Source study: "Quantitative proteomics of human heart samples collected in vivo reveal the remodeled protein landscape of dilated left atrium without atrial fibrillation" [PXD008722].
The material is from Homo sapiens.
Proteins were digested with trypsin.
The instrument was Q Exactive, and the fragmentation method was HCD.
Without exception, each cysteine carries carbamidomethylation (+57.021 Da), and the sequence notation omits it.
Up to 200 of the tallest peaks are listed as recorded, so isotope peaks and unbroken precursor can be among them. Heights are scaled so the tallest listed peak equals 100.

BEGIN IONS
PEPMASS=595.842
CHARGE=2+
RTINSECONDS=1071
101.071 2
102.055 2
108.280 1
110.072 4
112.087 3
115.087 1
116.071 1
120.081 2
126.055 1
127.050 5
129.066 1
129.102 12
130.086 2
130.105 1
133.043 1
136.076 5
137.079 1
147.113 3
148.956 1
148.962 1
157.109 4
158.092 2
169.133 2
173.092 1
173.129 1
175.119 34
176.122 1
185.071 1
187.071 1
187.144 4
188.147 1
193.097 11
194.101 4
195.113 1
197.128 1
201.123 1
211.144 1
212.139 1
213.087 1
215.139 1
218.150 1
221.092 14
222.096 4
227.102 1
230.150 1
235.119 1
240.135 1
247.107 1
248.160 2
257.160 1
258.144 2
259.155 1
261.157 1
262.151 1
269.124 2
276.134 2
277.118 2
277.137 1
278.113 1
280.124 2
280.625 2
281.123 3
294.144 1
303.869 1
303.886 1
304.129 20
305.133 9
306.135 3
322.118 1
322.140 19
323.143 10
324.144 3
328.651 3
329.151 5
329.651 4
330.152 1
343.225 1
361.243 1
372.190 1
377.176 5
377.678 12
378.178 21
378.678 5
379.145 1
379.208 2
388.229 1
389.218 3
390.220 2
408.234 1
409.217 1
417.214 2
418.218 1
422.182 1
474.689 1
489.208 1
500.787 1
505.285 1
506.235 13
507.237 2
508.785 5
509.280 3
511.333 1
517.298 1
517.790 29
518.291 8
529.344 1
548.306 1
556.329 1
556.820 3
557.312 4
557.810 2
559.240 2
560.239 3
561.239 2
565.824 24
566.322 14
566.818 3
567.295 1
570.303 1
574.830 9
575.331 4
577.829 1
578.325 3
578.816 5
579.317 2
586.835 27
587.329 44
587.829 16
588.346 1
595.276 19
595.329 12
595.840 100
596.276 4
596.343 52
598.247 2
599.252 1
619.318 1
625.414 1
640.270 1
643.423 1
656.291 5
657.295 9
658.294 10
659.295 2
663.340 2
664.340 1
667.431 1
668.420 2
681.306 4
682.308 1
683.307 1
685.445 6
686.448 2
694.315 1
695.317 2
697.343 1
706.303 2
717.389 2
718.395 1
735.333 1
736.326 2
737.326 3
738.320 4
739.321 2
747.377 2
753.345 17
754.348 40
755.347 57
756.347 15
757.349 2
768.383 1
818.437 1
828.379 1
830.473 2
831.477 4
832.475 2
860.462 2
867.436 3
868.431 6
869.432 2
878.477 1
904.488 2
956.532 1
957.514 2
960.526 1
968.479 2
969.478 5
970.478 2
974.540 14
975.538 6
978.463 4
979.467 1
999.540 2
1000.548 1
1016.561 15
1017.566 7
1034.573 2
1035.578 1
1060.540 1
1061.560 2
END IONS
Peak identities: y1 at 175.119; y5 at 685.445; y5^2 at 343.225; y8 at 1034.573; y8^2 at 517.790; b4 at 506.235; b5 at 619.318; b6 at 747.377; b7 at 860.462; b8 at 1016.561; b8^2 at 508.785; y1-18 at 157.109; y1-17 at 158.092; y5-17 at 668.420; y8-17^2 at 509.280; b4-17 at 489.208; b8-17 at 999.540; parent-18^2 at 586.835; parent-17^2 at 587.329; parent^2 at 595.840; internal IQIR at 511.333; immonium Q at 101.071; immonium R-17 at 112.087; immonium F at 120.081; y1 13C at 176.122; b4 13C at 507.237; y8^2 13C at 518.291; parent-17^2 13C at 587.829; parent^2 13C at 596.343; y5 13C at 686.448; b8-17 13C at 1000.548; b8 13C at 1017.566; y8 13C at 1035.578
First choice: RFSDIQIRR
How sure: strong, 95%
PTMs: none
Molecular formula: C51H87N19O14
Monoisotopic mass: 1189.6680 Da
Share of listed intensity explained: 39%
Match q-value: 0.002
Protein match: C-1-tetrahydrofolate synthase, cytoplasmic (MTHFD1, P11586)
Taxon: Homo sapiens
Further peaks fit a co-eluting peptide: GYTLPPHCSR (2+), giving b2 at 221.092; y2 at 262.151; b3 at 322.140; y3 at 422.182; y4 at 559.240; y5 at 656.291; y6 at 753.345